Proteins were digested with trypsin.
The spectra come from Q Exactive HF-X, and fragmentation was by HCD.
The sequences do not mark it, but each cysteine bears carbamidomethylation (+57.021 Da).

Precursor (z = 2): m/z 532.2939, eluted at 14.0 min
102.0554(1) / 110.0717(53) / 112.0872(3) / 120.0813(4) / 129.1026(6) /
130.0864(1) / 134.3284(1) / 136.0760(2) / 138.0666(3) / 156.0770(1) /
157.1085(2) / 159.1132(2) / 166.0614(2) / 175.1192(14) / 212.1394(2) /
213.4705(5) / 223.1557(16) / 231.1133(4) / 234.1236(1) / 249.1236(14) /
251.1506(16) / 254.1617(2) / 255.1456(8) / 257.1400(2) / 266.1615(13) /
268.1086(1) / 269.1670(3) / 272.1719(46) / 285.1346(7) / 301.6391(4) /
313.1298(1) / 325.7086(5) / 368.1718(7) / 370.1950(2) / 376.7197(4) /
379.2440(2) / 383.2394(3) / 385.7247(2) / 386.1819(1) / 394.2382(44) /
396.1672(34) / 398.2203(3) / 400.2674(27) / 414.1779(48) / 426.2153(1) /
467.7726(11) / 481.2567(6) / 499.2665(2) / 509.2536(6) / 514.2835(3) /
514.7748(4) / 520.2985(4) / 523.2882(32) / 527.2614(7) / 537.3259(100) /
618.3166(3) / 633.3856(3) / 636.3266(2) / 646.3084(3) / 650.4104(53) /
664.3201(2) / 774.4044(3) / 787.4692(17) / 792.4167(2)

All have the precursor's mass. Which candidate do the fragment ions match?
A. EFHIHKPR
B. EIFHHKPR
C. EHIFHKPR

It is A, EFHIHKPR.

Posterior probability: 99%
What each peak is:
175.1192 y1
272.1719 y2
400.2674 y3
537.3259 y4
269.1670 y4^2
650.4104 y5
325.7086 y5^2
787.4692 y6
394.2382 y6^2
467.7726 y7^2
414.1779 b3
527.2614 b4
664.3201 b5
792.4167 b6
157.1085 y1-18
254.1617 y2-18
255.1456 y2-17
383.2394 y3-17
520.2985 y4-17
633.3856 y5-17
385.7247 y6-17^2
396.1672 b3-18
509.2536 b4-18
646.3084 b5-18
774.4044 b6-18
102.0554 a1
249.1236 a2
386.1819 a3
499.2665 a4
636.3266 a5
523.2882 parent-18^2
223.1557 int(HI-28)
251.1506 int(HI)
257.1400 int(FH-28)
266.1615 int(HK)
285.1346 int(FH)
379.2440 int(IHK)
398.2203 int(FHI)
110.0717 imm H
112.0872 imm R-17
120.0813 imm F